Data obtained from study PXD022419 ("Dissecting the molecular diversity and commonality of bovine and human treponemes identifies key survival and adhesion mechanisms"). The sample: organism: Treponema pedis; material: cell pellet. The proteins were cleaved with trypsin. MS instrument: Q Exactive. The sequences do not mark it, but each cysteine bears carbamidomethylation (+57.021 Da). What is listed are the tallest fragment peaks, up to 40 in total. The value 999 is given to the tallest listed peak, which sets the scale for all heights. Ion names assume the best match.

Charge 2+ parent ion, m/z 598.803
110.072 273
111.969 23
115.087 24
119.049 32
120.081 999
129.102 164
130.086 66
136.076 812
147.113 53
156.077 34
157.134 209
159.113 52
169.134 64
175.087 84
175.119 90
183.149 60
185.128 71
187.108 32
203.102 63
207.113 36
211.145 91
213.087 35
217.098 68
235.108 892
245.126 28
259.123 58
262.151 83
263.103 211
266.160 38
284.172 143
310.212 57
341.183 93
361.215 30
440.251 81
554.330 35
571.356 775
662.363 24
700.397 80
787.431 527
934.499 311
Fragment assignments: {"175.119": "y_1 +R", "262.151": "y_2 +S", "361.215": "y_3 +V", "571.356": "y_5 +PL", "700.397": "y_6 +E", "787.431": "y_7 +S", "934.499": "y_8 +F", "263.103": "b_2 +DF", "245.126": "y_2-NH3", "554.330": "y_5-NH3", "235.108": "a_2", "159.113": "int VS-CO", "183.149": "int PL-CO", "187.108": "int VS", "211.145": "int PL", "310.212": "int PLV", "120.081": "immonium F"}
Putative peptide: DFFSEPLVSR
Estimated confidence: secure, 99%
Modified residues: none; Molecular formula: C55H81N13O17; Matched intensity: 63%; Observed mass: 1195.591 Da; Order not fixed by the main ion series: D1-F2, P6-L7